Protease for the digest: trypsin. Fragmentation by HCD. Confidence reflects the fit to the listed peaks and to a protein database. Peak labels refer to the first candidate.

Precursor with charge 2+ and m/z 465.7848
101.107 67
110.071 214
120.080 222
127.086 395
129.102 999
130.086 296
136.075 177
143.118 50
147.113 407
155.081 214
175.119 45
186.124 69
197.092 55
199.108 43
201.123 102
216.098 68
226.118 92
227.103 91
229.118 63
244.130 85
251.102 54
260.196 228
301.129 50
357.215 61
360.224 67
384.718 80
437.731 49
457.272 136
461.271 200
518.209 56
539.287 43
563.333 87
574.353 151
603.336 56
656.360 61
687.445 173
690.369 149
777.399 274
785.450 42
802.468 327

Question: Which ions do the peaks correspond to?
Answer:
147.113 y1 +K
360.224 y3 +NV
461.271 y4 +T
574.353 y5 +I
687.445 y6 +I
802.468 y7 +D
244.130 b2 +KD
357.215 b3 +I
129.102 y1-H2O
130.086 y1-NH3
226.118 b2-H2O
227.103 b2-NH3
101.107 a1
457.272 p-NH3++

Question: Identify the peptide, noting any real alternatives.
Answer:
* KDIITNVK (prob. 0.99)

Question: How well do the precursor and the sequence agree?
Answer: Taking 465.7846 as the calculated m/z, the error equals +0.5 ppm.

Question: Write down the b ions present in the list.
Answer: b2 and b3.